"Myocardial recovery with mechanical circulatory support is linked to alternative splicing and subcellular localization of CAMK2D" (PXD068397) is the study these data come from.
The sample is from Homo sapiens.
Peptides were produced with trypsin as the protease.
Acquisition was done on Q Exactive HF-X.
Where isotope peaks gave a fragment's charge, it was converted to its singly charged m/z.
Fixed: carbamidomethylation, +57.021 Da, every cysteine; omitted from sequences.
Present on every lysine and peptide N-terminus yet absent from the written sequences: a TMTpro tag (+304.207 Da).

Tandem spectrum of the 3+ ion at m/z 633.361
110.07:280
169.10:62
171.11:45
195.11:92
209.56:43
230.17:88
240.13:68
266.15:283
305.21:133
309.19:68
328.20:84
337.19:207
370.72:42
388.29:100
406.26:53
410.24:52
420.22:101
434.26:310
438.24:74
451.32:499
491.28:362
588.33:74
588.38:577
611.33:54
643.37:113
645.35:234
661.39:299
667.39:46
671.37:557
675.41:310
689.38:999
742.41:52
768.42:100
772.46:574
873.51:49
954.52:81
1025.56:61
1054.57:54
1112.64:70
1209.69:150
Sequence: EGPTPPAATPSHK - 0.99
Formula: C72[13C]14H138N18[15N]4O25
Calculated mass: 1897.0555 Da
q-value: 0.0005
Protein: Nascent polypeptide-associated complex subunit alpha, muscle-specific form (NACA, E9PAV3)
Position in protein: 1367-1379
Organism: Homo sapiens
Measured neutral mass: 1897.061 Da
Fragment matches: 110.07 imm(H); 169.10 int PA; 195.11 int PP; 240.13 int PAA; 266.15 int PPA; 305.21 intact tag; 337.19 int PPAA; 406.26 a1; 434.26 b1; 438.24 int PPAAT; 451.32 y1; 491.28 b2; 588.33 b3; 588.38 y2; 661.39 a4; 671.37 b4-H2O; 675.41 y3; 689.38 b4; 768.42 b5-H2O; 772.46 y4; 873.51 y5; 954.52 b7; 1025.56 b8; 1112.64 y8; 1209.69 y9